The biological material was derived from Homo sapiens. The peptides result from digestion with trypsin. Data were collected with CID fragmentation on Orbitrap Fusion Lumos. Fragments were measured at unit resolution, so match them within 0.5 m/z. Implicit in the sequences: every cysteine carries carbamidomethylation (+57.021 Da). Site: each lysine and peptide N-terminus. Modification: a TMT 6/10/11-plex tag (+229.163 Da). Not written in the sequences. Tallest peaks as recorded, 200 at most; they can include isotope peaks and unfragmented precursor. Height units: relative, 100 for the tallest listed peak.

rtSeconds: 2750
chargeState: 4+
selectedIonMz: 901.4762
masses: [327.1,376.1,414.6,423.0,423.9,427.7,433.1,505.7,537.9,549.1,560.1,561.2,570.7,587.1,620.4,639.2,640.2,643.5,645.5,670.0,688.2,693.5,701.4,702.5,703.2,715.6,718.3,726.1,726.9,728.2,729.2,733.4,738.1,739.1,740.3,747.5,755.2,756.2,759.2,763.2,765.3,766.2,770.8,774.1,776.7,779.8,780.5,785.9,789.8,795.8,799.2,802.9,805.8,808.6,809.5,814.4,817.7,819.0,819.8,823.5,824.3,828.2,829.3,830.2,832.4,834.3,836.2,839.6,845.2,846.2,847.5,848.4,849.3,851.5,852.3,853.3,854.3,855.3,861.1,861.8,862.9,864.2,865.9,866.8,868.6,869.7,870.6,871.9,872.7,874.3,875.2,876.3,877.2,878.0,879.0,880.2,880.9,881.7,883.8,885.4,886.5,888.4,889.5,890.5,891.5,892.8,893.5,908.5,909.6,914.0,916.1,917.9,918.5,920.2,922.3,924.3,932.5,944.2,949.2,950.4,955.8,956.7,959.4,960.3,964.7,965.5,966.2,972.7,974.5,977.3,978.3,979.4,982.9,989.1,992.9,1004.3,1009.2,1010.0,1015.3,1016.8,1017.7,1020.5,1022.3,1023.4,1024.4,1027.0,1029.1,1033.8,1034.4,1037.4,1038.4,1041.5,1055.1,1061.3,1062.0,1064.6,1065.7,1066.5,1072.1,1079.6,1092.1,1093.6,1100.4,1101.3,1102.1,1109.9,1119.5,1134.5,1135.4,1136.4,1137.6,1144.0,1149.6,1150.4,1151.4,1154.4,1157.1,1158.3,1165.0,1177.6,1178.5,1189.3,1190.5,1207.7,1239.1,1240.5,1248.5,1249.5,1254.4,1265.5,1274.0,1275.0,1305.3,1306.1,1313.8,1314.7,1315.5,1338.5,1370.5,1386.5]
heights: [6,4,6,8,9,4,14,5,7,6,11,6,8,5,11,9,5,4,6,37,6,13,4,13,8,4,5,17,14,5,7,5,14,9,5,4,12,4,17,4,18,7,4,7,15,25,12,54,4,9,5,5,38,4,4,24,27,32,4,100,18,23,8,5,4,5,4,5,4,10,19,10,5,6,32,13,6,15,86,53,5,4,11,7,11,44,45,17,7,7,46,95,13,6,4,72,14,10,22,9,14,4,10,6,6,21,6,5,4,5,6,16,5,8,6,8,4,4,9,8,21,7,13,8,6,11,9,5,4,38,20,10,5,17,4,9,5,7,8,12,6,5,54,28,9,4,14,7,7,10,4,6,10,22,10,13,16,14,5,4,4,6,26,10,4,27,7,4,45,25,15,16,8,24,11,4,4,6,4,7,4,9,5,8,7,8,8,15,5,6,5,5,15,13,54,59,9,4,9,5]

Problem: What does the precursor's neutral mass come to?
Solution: Subtract 1.00728 from the m/z and multiply the result by 4: 3601.876 Da.

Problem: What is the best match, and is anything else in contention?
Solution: NTDQASMPDNTAAQKVSHLLGINVTDFTR (0.99)

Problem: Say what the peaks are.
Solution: 423.0 y3, 639.2 y5, 852.3 y7, 965.5 y8, 1022.3 y9, 1135.4 y10, 1248.5 y11, 1029.1 y16²⁺, 1064.6 y17²⁺, 1313.8 y22²⁺, 876.3 y22³⁺, 560.1 b3, 688.2 b4, 759.2 b5, 846.2 b6, 977.3 b7, 1189.3 b9, 785.9 b18³⁺, 823.5 b19³⁺, 861.1 b20³⁺, 880.2 b21³⁺, 1100.4 y18²⁺ or b17-H2O²⁺, 1109.9 b17²⁺ or b27³⁺, 853.3 y7+i, 978.3 b7+i, 1023.4 y9+i, 1136.4 y10+i, 1190.5 b9+i

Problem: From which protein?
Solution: Myosin-9 (MYH9, P35579), residues 359 to 387.